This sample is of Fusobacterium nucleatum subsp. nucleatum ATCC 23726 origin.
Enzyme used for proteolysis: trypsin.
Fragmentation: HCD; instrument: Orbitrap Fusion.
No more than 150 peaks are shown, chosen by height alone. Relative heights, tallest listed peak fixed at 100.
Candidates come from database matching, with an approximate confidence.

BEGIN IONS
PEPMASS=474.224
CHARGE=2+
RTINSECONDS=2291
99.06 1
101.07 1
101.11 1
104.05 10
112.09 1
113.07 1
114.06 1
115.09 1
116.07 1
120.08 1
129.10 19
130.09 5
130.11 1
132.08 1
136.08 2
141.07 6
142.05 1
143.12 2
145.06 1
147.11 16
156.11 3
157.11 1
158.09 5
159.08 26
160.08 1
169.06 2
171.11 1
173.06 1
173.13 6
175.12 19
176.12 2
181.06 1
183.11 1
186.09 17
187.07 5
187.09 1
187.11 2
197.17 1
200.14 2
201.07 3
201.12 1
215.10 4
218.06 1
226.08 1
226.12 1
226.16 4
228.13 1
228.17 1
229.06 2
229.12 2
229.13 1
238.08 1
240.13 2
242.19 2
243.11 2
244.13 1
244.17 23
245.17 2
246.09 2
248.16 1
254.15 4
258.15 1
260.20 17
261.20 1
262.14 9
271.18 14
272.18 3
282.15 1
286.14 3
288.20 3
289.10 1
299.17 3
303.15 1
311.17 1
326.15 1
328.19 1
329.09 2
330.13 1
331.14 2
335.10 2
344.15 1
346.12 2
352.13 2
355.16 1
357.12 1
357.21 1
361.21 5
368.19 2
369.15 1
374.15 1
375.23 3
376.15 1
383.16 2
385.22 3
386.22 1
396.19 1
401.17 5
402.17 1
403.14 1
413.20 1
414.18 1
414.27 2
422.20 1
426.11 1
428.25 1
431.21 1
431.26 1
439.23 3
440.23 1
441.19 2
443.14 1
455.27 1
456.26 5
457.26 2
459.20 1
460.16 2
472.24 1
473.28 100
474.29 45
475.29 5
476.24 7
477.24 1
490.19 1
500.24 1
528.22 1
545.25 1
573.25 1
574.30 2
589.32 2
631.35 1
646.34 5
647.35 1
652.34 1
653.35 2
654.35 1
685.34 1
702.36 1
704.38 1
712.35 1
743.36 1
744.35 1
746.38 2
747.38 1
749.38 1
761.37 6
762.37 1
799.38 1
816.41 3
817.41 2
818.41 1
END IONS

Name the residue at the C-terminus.
Lysine [K].

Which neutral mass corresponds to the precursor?
(m/z − 1.00728) × 2 = 946.433 Da.

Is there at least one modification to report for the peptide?
Yes. The peptide carries the following: carbamidomethylation on C4.

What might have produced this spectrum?
MNQC(cam)GIPK
Assignment confidence: confident

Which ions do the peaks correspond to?
101.07,immonium Q
101.11,immonium K
104.05,immonium M
129.10,y1-H2O
130.09,y1-NH3
130.11,y1-H2O iso1
147.11,y1
226.16,y2-H2O
229.06,b2-NH3
244.17,y2
245.17,y2 iso1
246.09,b2
357.12,b3-NH3
374.15,b3
414.27,y4
574.30,y5
685.34,y6-NH3
702.36,y6
799.38,y7-NH3
816.41,y7
817.41,y7 iso1
818.41,y7 iso2